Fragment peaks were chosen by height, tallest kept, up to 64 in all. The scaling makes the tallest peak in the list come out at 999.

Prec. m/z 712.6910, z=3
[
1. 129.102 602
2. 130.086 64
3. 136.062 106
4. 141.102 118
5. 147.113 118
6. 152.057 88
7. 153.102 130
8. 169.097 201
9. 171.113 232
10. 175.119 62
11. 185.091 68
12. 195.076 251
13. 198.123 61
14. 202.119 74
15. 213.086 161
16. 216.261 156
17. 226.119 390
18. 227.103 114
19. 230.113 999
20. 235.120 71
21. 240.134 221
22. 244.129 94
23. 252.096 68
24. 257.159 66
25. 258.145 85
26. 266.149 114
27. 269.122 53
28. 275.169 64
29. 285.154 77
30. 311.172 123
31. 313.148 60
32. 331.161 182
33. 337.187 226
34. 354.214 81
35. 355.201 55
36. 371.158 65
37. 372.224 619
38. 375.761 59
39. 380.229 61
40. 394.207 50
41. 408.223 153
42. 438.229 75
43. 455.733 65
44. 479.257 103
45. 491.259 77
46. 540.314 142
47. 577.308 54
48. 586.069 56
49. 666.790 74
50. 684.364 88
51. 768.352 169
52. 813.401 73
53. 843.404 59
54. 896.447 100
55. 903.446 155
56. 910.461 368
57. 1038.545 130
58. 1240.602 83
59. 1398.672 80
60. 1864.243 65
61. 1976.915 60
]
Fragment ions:
* 147.113 = y1 +K
* 275.169 = y2 +Q
* 372.224 = y3 +P
* 540.314 = y5 +PA
* 684.364 = y7 +GS
* 813.401 = y8 +E
* 910.461 = y9 +P
* 455.733 = y9(2+)
* 1038.545 = y10 +K
* 1240.602 = y12 +SD
* 1398.672 = y14 +AS
* 903.446 = y19(2+)
* 230.113 = b2 +TQ
* 331.161 = b3 +T
* 896.447 = b10
* 129.102 = y1-H2O
* 130.086 = y1-NH3
* 257.159 = y2-H2O
* 258.145 = y2-NH3
* 354.214 = y3-H2O
* 355.201 = y3-NH3
* 213.086 = b2-NH3
* 313.148 = b3-H2O
* 202.119 = a2
* 141.102 = PA-CO internal
* 169.097 = PA internal
* 185.091 = SP internal
* 198.123 = PQ-CO internal
* 226.119 = PQ internal
* 227.103 = PE internal
* 240.134 = PAA internal
* 244.129 = DK internal
* 266.149 = PPA internal
* 285.154 = AAAA internal
* 311.172 = PAAA internal
* 337.187 = PPAA internal
* 394.207 = PAPQ internal
* 408.223 = PPAAA internal
* 479.257 = PPAAAA internal
Sequence: TQTPPAAAASSDKPEGSPAPQK (confidence 99%)
Calculated monoisotopic mass: 2135.0495 Da; Precursor error: +0.8 ppm; Matched intensity: 76%; Bond coverage: 12 of 21; Source protein: Eukaryotic translation initiation factor 3 subunit A (TIF32, A0AAN4TEY9); Position in protein: 1036-1057; Precursor neutral mass: 2135.051 Da; Order taken from the database: T1-Q2, P4-A8, A9-S10, S11-D12, G16-S17, P18-A19

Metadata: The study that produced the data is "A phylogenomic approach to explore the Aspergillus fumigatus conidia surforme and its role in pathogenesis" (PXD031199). Sample details: material: conidial surface peptides (trypsin shaving); medium: potato dextrose agar. The digestion used trypsin. The mass spectrometer was Q Exactive HF.